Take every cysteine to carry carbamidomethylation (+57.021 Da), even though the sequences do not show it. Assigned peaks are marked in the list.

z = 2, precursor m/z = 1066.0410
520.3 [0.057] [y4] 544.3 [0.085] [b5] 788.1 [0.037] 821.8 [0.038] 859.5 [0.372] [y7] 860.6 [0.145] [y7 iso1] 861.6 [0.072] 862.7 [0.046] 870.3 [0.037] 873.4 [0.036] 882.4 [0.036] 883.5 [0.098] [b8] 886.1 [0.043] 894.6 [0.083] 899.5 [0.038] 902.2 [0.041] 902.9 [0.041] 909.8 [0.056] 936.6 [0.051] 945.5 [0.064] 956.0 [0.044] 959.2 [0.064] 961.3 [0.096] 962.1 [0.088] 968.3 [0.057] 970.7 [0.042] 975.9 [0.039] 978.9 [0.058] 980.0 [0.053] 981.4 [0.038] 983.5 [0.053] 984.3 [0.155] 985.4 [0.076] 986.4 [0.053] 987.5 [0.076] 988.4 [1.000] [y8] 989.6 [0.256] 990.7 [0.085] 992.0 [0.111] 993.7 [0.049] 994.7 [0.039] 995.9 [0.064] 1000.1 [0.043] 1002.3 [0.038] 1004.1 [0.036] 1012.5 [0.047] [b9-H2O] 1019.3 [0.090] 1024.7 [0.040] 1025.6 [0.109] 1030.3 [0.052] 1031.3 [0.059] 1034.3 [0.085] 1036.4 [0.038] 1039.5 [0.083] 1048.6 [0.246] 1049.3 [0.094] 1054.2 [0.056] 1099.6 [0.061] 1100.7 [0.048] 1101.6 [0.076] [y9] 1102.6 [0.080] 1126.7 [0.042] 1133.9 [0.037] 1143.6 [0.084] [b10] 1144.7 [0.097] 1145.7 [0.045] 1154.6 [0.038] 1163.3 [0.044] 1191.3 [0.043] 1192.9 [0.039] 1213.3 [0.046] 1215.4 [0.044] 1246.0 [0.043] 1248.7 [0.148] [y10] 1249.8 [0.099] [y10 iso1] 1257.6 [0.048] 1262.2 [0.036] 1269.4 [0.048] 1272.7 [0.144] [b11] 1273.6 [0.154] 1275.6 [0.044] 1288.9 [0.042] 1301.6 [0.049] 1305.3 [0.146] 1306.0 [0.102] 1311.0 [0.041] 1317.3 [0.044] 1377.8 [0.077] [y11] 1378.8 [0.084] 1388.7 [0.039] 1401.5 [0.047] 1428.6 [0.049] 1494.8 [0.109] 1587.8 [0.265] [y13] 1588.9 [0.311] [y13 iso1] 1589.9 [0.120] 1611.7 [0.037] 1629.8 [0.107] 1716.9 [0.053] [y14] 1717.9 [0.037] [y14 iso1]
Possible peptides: {"SAQQEPIEFIEPEILMTR": "99%"}
Calculated mass: 2130.0667 Da; Intensity explained: 36%; Backbone bonds with an ion: 8 of 17; Taxon: Ceratopteris richardii; Measured neutral mass: 2130.067 Da; Order taken from the database: S1-Q4, P6-I7, P12-I14, L15-R18

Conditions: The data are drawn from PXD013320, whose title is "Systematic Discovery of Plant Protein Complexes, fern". The material is from Ceratopteris richardii. Recorded for this sample: run type: fraction series; material: frond extract; extract: native extract, size exclusion chromatography. The protease here was trypsin. The data come from Orbitrap Fusion. MS2 resolution: low (0.5 m/z tolerance).